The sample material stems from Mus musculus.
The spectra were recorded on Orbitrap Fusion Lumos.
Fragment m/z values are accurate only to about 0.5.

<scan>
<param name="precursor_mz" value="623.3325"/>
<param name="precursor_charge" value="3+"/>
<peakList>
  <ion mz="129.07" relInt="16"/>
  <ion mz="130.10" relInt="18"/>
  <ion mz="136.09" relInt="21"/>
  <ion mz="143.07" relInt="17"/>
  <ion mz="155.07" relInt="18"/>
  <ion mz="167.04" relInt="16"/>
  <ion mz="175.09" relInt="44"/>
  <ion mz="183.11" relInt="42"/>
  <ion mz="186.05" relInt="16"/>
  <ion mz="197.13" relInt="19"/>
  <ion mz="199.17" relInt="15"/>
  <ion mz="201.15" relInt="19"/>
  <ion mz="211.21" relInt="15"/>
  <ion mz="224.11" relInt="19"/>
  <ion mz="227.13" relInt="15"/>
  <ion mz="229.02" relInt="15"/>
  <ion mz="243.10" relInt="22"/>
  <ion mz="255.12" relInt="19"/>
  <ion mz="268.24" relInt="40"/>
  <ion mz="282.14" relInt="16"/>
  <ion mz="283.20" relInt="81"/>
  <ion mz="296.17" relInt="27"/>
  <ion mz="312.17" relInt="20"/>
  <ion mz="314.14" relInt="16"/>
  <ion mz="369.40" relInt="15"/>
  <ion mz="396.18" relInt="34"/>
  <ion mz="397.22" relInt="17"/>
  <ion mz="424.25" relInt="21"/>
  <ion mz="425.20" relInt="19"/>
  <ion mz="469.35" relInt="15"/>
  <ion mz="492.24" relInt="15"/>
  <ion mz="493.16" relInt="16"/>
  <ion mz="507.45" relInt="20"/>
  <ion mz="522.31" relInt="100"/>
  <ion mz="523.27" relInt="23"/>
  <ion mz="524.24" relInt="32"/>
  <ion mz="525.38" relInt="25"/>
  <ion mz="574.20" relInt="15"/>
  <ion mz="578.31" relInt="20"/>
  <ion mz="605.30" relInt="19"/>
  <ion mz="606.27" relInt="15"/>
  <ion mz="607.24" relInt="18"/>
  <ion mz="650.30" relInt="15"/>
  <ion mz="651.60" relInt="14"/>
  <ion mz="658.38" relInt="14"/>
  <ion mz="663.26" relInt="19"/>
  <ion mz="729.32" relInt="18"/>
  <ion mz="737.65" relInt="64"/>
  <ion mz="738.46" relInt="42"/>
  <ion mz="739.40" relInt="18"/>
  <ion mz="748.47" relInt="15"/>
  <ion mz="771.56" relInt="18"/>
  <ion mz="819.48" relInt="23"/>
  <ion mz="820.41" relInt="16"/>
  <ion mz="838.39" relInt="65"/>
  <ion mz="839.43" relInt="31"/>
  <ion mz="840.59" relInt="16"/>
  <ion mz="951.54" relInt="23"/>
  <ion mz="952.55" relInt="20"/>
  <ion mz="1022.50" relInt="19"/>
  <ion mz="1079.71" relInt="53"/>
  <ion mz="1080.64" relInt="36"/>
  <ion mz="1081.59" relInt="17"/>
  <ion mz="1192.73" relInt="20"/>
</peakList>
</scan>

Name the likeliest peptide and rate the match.
LS[+79.9663]LPGQLGALTSQPLHR
Est. probability: 99%

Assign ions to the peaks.
y1 175.09
b2-H3PO4 183.11
b3-H3PO4 296.17
y2 312.17
y6(2+) 369.40
y4 522.31
y4+i 523.27
b6-H3PO4 578.31
y5 650.30
b6-H2O 658.38
y14(2+) or y6 737.65
b8-H3PO4 748.47
b9-H3PO4 819.48
y7 838.39
y7+i 839.43
y8 951.54
y9 1022.50
y10 1079.71
y10+i 1080.64
y11 1192.73

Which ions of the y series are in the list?
y1, y2, y4, y5, y6, y7, y8, y9, y10 and y11.

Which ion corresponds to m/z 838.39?
m/z 838.39 is identified as y7, representing the last 7 residues (TSQPLHR), charge 1+.

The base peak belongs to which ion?
The identity of the m/z 522.31 peak is y4: the last 4 residues (PLHR), charge 1+.

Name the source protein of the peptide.
Voltage-gated inwardly rectifying potassium channel KCNH2 (Kcnh2, O35219), residues 1139 to 1155.